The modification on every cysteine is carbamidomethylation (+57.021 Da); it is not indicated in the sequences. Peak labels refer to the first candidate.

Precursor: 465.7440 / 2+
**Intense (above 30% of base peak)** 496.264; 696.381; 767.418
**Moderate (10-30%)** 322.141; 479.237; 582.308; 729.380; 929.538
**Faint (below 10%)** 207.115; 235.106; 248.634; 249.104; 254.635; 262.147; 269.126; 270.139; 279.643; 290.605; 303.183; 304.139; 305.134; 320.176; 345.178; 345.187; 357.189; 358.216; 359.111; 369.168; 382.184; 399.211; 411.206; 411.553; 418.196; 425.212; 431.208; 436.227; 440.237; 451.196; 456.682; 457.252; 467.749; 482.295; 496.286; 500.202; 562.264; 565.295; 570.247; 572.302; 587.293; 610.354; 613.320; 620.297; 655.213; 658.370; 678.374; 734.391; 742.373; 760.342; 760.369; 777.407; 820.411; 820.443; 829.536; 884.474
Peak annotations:
262.147 y2
399.211 y3
496.264 y4
248.634 y4++
696.381 y6
767.418 y7
235.106 b2
322.141 b3
382.184 y3-NH3
479.237 y4-NH3
678.374 y6-H2O
207.115 a2
Match: YASIPHSR (confidence 50%); YASLPHSR (confidence 50%)
The I/L forms fit the peaks equally well.

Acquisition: Derived from Adineta vaga. Experimental condition: material: whole animal soluble protein extract. Proteins were cut into peptides with trypsin. MS/MS acquired on timsTOF Pro.